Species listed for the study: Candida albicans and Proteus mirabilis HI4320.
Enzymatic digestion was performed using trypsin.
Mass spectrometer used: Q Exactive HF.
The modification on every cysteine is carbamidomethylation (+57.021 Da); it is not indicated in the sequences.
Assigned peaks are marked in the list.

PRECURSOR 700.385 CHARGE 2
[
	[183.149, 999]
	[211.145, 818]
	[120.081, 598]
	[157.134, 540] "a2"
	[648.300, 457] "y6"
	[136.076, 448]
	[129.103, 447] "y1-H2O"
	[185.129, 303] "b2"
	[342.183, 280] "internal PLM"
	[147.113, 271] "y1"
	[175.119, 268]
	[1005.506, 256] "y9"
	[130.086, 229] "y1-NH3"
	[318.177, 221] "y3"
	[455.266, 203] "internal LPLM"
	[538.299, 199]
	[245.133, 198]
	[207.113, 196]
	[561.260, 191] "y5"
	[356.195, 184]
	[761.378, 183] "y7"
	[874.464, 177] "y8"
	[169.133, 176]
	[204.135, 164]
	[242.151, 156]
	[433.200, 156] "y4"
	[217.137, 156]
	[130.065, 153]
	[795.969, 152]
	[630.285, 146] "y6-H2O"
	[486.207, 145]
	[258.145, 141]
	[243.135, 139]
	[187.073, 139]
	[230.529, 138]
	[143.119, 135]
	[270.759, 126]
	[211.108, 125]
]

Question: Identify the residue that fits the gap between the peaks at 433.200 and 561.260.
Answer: A residue mass of 128.059, that of glutamine (Q), matches the observed gap of 128.060.

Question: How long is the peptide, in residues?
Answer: Length: 13 residues.

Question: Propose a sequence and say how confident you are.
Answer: ALPLMLLSQDGNK (0.99)

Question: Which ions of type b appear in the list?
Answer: b2.